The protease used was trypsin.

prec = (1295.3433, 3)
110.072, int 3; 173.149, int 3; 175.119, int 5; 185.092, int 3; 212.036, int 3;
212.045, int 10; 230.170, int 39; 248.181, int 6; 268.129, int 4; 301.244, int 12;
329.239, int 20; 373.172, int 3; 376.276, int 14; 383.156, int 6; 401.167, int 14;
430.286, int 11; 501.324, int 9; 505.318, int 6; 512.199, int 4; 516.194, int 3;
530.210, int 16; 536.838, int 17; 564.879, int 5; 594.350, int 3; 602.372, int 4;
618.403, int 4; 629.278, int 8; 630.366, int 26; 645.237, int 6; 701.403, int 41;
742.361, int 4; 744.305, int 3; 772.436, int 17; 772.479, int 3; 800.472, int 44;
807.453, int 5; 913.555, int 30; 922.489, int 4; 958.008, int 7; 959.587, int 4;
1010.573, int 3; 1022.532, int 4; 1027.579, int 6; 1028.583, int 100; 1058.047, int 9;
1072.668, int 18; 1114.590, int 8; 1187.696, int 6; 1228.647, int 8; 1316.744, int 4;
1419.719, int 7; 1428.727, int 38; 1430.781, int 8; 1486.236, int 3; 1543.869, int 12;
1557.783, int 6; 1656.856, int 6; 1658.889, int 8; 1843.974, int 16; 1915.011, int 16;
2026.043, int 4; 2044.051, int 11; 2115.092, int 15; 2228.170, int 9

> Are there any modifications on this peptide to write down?
Yes. To be listed: a TMT 6/10/11-plex tag on the N-terminus and a TMT 6/10/11-plex tag on K32.

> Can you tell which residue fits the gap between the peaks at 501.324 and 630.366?
The two peaks differ by 129.042; this matches glutamate (E), residue mass 129.043.

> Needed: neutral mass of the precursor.
It comes to 3883.008 Da, via (m/z − 1.00728) × 3.

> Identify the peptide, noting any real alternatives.
1) [TMT6plex]-VTAEAVLDPSTDEVLAEAGQDINEDLANRIEK[TMT6plex], 99%

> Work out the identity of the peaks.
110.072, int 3 [?]; 173.149, int 3 [?]; 175.119, int 5 [?]; 185.092, int 3 [internal PS]; 212.036, int 3 [?];
212.045, int 10 [?]; 230.170, int 39 [tag ion]; 248.181, int 6 [?]; 268.129, int 4 [?]; 301.244, int 12 [a1+];
329.239, int 20 [b1+]; 373.172, int 3 [internal TAEA]; 376.276, int 14 [y1+]; 383.156, int 6 [?]; 401.167, int 14 [internal DPST];
430.286, int 11 [b2+]; 501.324, int 9 [b3+]; 505.318, int 6 [y2+]; 512.199, int 4 [?]; 516.194, int 3 [?];
530.210, int 16 [internal PSTDE]; 536.838, int 17 [y7++]; 564.879, int 5 [?]; 594.350, int 3 [y8++]; 602.372, int 4 [a4+];
618.403, int 4 [y3+]; 629.278, int 8 [internal PSTDEV]; 630.366, int 26 [b4+]; 645.237, int 6 [?]; 701.403, int 41 [b5+];
742.361, int 4 [?]; 744.305, int 3 [?]; 772.436, int 17 [y11++]; 772.479, int 3 [a6+]; 800.472, int 44 [b6+];
807.453, int 5 [?]; 913.555, int 30 [b7+]; 922.489, int 4 [y14++]; 958.008, int 7 [y15++]; 959.587, int 4 [y6+];
1010.573, int 3 [b8-H2O+]; 1022.532, int 4 [y16++]; 1027.579, int 6 [?]; 1028.583, int 100 [b8+]; 1058.047, int 9 [y17++];
1072.668, int 18 [y7+]; 1114.590, int 8 [y18++]; 1187.696, int 6 [y8+]; 1228.647, int 8 [y20++]; 1316.744, int 4 [y9+];
1419.719, int 7 [y24-H2O++]; 1428.727, int 38 [?]; 1430.781, int 8 [y10+]; 1486.236, int 3 [y25++]; 1543.869, int 12 [y11+];
1557.783, int 6 [b13+]; 1656.856, int 6 [b14+]; 1658.889, int 8 [y12+]; 1843.974, int 16 [y14+]; 1915.011, int 16 [y15+];
2026.043, int 4 [y16-H2O+]; 2044.051, int 11 [y16+]; 2115.092, int 15 [y17+]; 2228.170, int 9 [y18+]

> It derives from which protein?
DNA-directed RNA polymerase subunit beta' (rpoC2, Q31N15), residues 250 to 281; the same sequence is also encoded elsewhere (other genes: 1).

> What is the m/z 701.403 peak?
At m/z 701.403 the ion is b5+, which denotes the first 5 residues (VTAEA), charge 1+.